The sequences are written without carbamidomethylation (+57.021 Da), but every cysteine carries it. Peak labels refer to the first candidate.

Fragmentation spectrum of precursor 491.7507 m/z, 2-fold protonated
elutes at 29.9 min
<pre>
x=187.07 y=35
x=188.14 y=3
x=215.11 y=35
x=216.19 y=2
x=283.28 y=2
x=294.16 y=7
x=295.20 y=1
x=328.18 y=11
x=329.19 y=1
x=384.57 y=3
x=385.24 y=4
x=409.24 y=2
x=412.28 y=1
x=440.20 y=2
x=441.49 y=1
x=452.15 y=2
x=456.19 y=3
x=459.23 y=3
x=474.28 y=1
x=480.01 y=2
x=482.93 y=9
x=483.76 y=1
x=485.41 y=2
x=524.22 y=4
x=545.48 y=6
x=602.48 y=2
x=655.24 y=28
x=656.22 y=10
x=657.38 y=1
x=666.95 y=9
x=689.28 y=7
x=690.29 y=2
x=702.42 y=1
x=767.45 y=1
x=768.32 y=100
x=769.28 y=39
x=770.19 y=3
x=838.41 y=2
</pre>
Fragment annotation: y2 (294.16), y3 (409.24), y4 (524.22), y5 (655.24), y6 (768.32), y6++ (384.57), b2 (215.11), b3 (328.18), b4 (459.23), b6 (689.28), a2 (187.07), p-H2O++ (482.93), y5 isotope (656.22), b6 isotope (690.29), y6 isotope (769.28)
Candidates:
1) TLIMDDFK | very high, 99%
Molecular formula: C44H71N9O14S; Calculated monoisotopic mass: 981.4841 Da; Mass error: +2.8 ppm; Matched intensity: 85%; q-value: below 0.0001; Protein match: Glutamyl-tRNA(Gln) amidotransferase subunit A (gatA, A0AAC9QVC8); Position in protein: 383-390; Precursor neutral mass: 981.487 Da; Order taken from the database: T1-L2, F7-K8

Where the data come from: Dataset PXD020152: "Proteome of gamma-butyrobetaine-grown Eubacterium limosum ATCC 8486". The sample was obtained from Eubacterium limosum. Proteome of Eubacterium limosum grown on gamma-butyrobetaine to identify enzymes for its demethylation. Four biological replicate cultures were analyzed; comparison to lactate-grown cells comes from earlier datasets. Digestion of the proteins employed trypsin. Instrument used: Orbitrap Fusion. Expect fragment mass errors of up to 0.5 m/z.